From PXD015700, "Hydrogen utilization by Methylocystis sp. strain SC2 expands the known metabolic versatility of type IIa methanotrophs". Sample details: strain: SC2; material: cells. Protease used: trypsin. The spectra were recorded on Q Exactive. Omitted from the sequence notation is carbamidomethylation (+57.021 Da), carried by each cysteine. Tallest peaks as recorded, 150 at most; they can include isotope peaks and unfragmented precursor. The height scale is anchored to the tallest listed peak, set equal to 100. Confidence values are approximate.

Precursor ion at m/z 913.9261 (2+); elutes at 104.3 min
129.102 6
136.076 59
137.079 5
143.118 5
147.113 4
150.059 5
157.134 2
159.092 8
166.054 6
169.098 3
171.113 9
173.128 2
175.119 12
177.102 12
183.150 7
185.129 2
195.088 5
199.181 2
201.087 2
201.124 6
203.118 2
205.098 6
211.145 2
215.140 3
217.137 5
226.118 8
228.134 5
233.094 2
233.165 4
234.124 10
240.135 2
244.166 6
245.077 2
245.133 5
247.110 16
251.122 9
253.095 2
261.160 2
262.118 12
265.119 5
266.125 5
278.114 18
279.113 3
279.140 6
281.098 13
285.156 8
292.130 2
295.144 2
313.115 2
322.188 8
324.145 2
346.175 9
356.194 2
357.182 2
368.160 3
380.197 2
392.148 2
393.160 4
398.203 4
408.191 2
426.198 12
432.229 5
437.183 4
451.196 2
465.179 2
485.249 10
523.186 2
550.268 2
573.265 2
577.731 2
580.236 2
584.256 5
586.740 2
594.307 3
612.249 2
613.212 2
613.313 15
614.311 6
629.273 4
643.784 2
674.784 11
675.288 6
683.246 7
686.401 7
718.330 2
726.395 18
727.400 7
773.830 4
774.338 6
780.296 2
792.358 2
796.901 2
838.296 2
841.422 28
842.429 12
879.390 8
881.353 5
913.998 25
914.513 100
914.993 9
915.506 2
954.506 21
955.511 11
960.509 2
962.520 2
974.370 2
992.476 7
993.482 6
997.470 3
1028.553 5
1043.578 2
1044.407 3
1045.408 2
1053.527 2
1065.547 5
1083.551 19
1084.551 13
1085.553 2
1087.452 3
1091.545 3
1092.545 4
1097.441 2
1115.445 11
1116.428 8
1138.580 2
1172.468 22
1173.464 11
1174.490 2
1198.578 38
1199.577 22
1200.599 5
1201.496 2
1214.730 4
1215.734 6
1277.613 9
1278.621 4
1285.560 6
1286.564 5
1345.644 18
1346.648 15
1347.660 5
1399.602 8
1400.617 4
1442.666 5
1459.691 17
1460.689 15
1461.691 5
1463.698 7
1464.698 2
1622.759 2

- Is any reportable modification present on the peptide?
  Nope.

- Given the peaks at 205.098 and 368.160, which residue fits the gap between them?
  The step is 163.062; tyrosine (Y) has residue mass 163.063 and matches it.

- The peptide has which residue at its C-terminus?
  That is arginine (R).

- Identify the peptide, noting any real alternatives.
  GFYNFDEIDIQYFR [99%]

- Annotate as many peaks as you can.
  imm(Y) = 136.076; imm(Y) 13C = 137.079; y1 = 175.119; a2 = 177.102; b2 = 205.098; y2 = 322.188; b3 = 368.160; internal-FDE = 392.148; b4-NH3 = 465.179; y3 = 485.249; b5-NH3 = 612.249; y4 = 613.313; y4 13C = 614.311; b5 = 629.273; y5 = 726.395; y5 13C = 727.400; y6 = 841.422; y6 13C = 842.429; y7 = 954.506; y7 13C = 955.511; y8-H2O = 1065.547; y8 = 1083.551; y8 13C = 1084.551; y8 13C2 = 1085.553; y9 = 1198.578; y9 13C = 1199.577; y10 = 1345.644; y10 13C = 1346.648; y10 13C2 = 1347.660; y11-NH3 = 1442.666; y11 = 1459.691; y11 13C = 1460.689; y11 13C2 = 1461.691; y12 = 1622.759
Probable second peptide in the scan: YTVWGEVISGMENVDK, 2+, precursor 913.93. Ions: y1 = 147.113; b2 = 265.119; b4 = 550.268; y7 = 792.358; y8 = 879.390; y9 = 992.476; y10 = 1091.545; b10 = 1092.545; y12 = 1277.613